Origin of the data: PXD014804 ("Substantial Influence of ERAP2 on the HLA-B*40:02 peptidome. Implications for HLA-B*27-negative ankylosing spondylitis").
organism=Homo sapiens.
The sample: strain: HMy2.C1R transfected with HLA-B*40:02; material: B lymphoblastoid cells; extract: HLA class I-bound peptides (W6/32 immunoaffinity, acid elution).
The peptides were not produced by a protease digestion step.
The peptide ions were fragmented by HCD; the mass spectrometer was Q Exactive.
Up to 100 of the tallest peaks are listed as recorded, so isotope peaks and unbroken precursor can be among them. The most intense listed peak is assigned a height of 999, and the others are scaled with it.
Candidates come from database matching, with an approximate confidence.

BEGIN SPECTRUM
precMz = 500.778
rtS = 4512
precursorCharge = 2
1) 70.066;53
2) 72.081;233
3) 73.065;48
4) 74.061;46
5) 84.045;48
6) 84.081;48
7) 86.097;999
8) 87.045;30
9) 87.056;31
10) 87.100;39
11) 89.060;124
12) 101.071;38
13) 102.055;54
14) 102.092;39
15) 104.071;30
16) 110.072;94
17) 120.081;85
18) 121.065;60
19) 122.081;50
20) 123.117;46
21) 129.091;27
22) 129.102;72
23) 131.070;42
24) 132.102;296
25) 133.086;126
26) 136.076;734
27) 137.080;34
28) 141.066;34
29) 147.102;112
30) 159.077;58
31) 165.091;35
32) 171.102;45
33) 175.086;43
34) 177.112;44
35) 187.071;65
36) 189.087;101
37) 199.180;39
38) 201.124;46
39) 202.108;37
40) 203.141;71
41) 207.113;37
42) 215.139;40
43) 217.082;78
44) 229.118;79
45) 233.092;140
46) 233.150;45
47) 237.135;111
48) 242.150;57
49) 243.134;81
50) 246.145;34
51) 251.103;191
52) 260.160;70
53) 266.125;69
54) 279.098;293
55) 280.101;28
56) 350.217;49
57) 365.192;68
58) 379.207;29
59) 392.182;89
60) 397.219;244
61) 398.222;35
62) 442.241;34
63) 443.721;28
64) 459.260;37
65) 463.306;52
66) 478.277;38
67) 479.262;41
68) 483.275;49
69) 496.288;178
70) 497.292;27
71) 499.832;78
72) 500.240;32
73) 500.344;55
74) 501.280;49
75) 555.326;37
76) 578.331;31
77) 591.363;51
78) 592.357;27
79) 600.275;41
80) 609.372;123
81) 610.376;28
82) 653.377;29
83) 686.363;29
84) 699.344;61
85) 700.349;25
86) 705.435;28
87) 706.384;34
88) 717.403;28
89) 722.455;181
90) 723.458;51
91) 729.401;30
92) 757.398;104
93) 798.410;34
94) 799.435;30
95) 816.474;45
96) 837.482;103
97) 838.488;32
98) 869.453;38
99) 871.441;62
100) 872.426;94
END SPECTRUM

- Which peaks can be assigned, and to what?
  132.102 y(1) +L; 260.160 y(2) +Q; 397.219 y(3) +H; 496.288 y(4) +V; 609.372 y(5) +I; 722.455 y(6) +L; 837.482 y(7) +D; 279.098 b(2) +YD; 392.182 b(3) +L; 869.453 b(7); 242.150 y(2)-H2O; 243.134 y(2)-NH3; 379.207 y(3)-H2O; 478.277 y(4)-H2O; 479.262 y(4)-NH3; 705.435 y(6)-NH3; 251.103 a(2); 201.124 internal DL-CO; 229.118 internal DL; 237.135 internal VH; 266.125 internal HQ; 350.217 internal IVH; 365.192 internal VHQ; 463.306 internal LIVH; 72.081 V immonium; 84.045 Q-NH3 immonium; 86.097 L/I immonium; 101.071 Q immonium; 110.072 H immonium; 136.076 Y immonium; 87.100 L/I immonium 13C; 137.080 Y immonium 13C; 280.101 b(2) 13C; 398.222 y(3) 13C; 497.292 y(4) 13C; 610.376 y(5) 13C; 723.458 y(6) 13C; 838.488 y(7) 13C

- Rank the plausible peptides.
  YDLIVHQL
Match confidence: 99%

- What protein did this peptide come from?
  Vacuolar protein sorting-associated protein 26A (VPS26A, O75436), residues 147 to 154.

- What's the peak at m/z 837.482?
  Peak at m/z 837.482, assigned y(7): the last 7 residues (DLIVHQL), charge 1+.